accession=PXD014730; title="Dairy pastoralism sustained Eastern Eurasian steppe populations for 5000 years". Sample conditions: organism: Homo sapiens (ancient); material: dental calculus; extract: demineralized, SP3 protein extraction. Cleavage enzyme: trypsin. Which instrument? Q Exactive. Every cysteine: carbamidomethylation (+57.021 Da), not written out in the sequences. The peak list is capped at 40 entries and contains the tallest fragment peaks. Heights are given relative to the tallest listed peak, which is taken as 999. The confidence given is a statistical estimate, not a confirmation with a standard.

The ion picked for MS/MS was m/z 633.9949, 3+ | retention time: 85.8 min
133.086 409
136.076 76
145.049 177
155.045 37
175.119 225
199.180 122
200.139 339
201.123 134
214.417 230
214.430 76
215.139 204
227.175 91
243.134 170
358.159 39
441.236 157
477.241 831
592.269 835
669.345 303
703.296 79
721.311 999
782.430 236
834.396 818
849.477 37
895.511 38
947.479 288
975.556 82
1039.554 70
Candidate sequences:
  GNPTLEVEILLEDGSSAR (prob. 90%)
Formula: C80H134N22O31; Precursor error: +2.3 ppm; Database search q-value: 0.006; Precursor neutral mass: 1898.963 Da
Ion assignments: 155.045 b2-NH3+; 175.119 y1+; 199.180 internal IL-CO; 215.139 internal TL; 227.175 internal IL; 243.134 internal LE; 358.159 internal EVE; 441.236 internal PTLE; 477.241 y5+; 592.269 y6+; 669.345 internal PTLEVE; 703.296 y7-H2O+; 721.311 y7+; 834.396 y8+; 947.479 y9+